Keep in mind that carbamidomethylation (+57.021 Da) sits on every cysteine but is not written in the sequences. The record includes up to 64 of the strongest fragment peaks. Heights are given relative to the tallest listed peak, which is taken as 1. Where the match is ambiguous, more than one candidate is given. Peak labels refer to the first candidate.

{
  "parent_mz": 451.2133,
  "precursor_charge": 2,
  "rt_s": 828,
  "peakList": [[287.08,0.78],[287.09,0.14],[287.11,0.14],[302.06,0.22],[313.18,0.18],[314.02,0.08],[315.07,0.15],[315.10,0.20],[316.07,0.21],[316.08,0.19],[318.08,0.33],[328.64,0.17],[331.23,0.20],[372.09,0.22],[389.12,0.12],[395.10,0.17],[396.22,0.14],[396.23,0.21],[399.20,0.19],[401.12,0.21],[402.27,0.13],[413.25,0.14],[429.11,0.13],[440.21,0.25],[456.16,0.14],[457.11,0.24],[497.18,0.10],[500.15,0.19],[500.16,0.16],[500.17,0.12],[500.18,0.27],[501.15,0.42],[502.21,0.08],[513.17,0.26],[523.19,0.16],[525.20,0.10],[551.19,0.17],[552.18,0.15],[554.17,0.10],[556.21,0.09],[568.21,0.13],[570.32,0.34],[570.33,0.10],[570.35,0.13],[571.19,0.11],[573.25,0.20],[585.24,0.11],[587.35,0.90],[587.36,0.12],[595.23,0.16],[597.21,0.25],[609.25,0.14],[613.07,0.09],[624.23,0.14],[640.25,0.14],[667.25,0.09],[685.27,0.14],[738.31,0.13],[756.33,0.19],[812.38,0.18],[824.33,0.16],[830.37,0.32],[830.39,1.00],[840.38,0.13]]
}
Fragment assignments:
m/z 331.23: y3
m/z 402.27: y4
m/z 587.35: y6
m/z 830.39: y7
m/z 315.07: b2
m/z 372.09: b3
m/z 500.15: b4
m/z 571.19: b5
m/z 570.32: y6-NH3
m/z 554.17: b5-NH3
m/z 667.25: b6-NH3
m/z 287.08: a2
Rank 1: AY[+79.9663]GQALAK - near certain, 99%
Molecular formula: C37H61N10O14P; Calculated mass: 900.4106 Da; Mass error: +1.6 ppm; Explained intensity: 32%; Backbone bonds with an ion: 5 of 7; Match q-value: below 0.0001; Observed mass: 900.412 Da

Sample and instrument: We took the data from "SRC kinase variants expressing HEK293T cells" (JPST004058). Sample origin: Homo sapiens. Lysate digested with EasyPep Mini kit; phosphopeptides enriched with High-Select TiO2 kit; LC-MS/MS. Conditions of this sample: strain: HEK293T; material: cell lysate; extract: TiO2 phosphopeptide enrichment. Enzyme: trypsin.